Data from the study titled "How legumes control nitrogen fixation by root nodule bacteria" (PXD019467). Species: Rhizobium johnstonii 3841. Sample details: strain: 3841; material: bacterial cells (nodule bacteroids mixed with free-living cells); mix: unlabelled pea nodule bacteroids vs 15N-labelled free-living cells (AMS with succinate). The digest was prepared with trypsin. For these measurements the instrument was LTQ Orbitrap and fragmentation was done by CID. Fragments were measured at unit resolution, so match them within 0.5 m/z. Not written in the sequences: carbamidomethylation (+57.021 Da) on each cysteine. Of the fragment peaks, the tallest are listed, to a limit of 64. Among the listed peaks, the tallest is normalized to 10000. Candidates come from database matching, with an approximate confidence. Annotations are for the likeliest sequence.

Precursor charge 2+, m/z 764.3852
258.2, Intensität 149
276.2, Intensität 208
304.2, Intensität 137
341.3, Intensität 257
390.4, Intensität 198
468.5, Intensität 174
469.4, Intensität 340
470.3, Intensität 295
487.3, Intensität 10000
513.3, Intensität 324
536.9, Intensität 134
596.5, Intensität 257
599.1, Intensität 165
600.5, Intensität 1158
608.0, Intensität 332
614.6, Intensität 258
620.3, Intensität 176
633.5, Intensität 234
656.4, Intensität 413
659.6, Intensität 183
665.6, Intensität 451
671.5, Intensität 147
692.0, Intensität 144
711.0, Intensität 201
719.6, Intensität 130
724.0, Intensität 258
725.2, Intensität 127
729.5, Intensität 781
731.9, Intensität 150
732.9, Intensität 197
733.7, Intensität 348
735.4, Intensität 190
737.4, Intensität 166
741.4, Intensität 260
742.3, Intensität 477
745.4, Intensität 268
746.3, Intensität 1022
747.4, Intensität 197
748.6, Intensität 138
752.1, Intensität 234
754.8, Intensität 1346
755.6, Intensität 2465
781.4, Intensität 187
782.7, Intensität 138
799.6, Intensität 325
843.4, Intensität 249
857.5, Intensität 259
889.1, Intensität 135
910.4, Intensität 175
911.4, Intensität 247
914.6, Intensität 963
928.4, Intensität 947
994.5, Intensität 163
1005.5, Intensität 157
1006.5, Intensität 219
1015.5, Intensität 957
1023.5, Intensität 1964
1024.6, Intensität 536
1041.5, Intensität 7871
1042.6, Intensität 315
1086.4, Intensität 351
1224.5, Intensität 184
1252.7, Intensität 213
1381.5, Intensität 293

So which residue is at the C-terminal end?
That is lysine (K).

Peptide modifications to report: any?
No modifications to list.

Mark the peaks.
276.2 [y2], 487.3 [y4], 600.5 [y5], 729.5 [y6], 857.5 [y7], 914.6 [y8], 1015.5 [y9], 1086.4 [y10], 608.0 [y11++], 665.6 [y12++], 513.3 [b5], 614.6 [b6], 799.6 [b8], 928.4 [b9], 1041.5 [b10], 1252.7 [b12], 469.4 [y4-H2O], 656.4 [y12-H2O++], 596.5 [b6-H2O], 911.4 [b9-NH3], 1023.5 [b10-H2O], 755.6 [precursor-H2O++], 1042.6 [b10 M+1]

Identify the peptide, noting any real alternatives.
#1 VVDQATGQEIPNEK - confident

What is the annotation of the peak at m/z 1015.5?
It is y9 at m/z 1015.5: the last 9 residues (TGQEIPNEK), charge 1+.

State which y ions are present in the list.
y2, y4, y5, y6, y7, y8, y9, y10, y11 and y12.